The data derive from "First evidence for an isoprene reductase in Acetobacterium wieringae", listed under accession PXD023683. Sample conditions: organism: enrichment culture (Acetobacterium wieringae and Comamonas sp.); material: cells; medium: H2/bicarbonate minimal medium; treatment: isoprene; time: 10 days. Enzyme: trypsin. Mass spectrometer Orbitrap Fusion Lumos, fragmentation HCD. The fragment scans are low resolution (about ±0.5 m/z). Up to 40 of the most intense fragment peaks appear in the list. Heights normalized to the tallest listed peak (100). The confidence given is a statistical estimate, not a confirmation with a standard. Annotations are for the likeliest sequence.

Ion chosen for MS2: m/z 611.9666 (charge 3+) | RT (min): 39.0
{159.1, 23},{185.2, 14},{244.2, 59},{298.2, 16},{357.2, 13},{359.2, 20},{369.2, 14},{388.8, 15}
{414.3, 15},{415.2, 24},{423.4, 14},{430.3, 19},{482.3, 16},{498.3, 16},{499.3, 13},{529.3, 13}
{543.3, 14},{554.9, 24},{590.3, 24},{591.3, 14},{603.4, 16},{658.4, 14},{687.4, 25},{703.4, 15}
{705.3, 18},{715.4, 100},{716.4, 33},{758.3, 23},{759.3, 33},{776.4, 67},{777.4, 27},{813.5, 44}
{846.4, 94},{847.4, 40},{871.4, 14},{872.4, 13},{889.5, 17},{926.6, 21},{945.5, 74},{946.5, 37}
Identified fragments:
- 244.2: y2
- 357.2: y3
- 414.3: y4
- 529.3: y5
- 658.4: y6
- 715.4: y7
- 846.4: y8
- 945.5: y9
- 705.3: b6
- 776.4: b7
- 889.5: b8
- 758.3: b7-H2O
- 759.3: b7-NH3
- 871.4: b8-H2O
- 159.1: a2
- 716.4: y7 iso1
- 777.4: b7 iso1
- 847.4: y8 iso1
- 946.5: y9 iso1
First choice: SVC[Carbamidomethyl]PFNAIVMGEDGLPK, probability 99%
PTMs: carbamidomethylation on C3 | Chemical formula: C80H128N20O25S2 | Precursor error: -1.2 ppm | Explained intensity: 65% | Residues whose order the peaks leave open: S1-N6, P16-K17